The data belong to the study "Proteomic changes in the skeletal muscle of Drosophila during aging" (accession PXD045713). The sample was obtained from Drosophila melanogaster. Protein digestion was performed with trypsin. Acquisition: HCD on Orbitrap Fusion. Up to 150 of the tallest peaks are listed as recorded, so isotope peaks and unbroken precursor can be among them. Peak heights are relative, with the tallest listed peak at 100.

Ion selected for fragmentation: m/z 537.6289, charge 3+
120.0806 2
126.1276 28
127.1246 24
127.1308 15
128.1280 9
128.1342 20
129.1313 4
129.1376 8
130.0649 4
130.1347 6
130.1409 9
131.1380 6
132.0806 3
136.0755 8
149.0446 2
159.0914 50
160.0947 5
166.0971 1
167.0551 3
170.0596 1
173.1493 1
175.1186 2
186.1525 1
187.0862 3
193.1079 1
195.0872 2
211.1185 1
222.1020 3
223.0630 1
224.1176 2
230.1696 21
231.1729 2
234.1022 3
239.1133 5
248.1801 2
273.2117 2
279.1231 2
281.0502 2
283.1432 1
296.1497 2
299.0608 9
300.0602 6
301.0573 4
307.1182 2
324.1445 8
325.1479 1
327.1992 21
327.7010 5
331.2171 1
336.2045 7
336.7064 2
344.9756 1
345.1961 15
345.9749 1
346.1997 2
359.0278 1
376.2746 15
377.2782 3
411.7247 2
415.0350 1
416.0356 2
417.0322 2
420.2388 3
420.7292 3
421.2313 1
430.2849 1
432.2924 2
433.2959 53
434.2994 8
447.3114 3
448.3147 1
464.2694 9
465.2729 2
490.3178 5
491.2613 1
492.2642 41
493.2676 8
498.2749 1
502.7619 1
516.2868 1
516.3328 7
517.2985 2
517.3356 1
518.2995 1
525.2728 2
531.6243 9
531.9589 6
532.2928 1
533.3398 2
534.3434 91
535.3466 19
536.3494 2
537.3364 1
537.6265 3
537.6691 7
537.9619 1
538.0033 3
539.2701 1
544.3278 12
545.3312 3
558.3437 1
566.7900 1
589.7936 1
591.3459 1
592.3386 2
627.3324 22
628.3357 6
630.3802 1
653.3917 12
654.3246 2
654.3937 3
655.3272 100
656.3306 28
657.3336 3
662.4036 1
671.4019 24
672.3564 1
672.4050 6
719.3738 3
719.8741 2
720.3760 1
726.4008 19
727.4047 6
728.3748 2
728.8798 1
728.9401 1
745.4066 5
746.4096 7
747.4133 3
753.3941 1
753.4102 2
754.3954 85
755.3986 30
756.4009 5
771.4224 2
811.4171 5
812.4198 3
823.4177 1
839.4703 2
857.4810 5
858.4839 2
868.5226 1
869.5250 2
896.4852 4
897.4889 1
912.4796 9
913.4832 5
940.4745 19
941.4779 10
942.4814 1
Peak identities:
120.0806: immonium F
126.1276: tag reporter
127.1246: tag reporter
127.1308: tag reporter
128.1280: tag reporter
128.1342: tag reporter
129.1313: tag reporter
129.1376: tag reporter
130.1347: tag reporter
130.1409: tag reporter
131.1380: tag reporter
136.0755: immonium Y
159.0914: immonium W
160.0947: immonium W isotope
211.1185: int. HT-CO
230.1696: tag ion
231.1729: tag ion isotope
239.1133: int. HT
296.1497: int. WH-CO
324.1445: int. WH
325.1479: int. WH isotope
327.1992: y4-H2O 2+
327.7010: y4-H2O 2+ isotope
336.2045: y4 2+
336.7064: y4 2+ isotope
345.1961: b1
346.1997: b1 isotope
376.2746: y1
377.2782: y1 isotope
420.2388: y5-H2O 2+
420.7292: y5-NH3 2+
421.2313: y5-NH3 2+ isotope
433.2959: y2
434.2994: y2 isotope
464.2694: a2
465.2729: a2 isotope
492.2642: b2
493.2676: b2 isotope
516.3328: y3-H2O
517.3356: y3-H2O isotope
531.6243: precursor-H2O 3+
531.9589: precursor-H2O 3+ isotope
532.2928: precursor-H2O 3+ 2nd isotope
534.3434: y3
535.3466: y3 isotope
536.3494: y3 2nd isotope
537.6265: precursor 3+
537.9619: precursor 3+ isotope
539.2701: b6 2+
589.7936: b7 2+
627.3324: a3
628.3357: a3 isotope
653.3917: y4-H2O
654.3937: y4-H2O isotope
655.3272: b3
656.3306: b3 isotope
657.3336: b3 2nd isotope
671.4019: y4
672.4050: y4 isotope
726.4008: a4
727.4047: a4 isotope
754.3954: b4
755.3986: b4 isotope
756.4009: b4 2nd isotope
839.4703: y5-H2O
857.4810: y5
858.4839: y5 isotope
912.4796: a5
913.4832: a5 isotope
940.4745: b5
941.4779: b5 isotope
942.4814: b5 2nd isotope
Likeliest peptide: (tmt)-DFYVWHTGK(tmt)
Estimated probability: 0.99
Runners-up: none close
Mods: a TMT 6/10/11-plex tag on the N-terminus and a TMT 6/10/11-plex tag on K9
Elemental formula: C72[13C]8H113N15[15N]2O18
Precursor mass error: -0.6 ppm
Intensity explained: 84%
Source protein: Maltase A3 (Mal-A3, P07192)
Residues: 141-149
Species: Drosophila melanogaster
Neutral mass: 1609.865 Da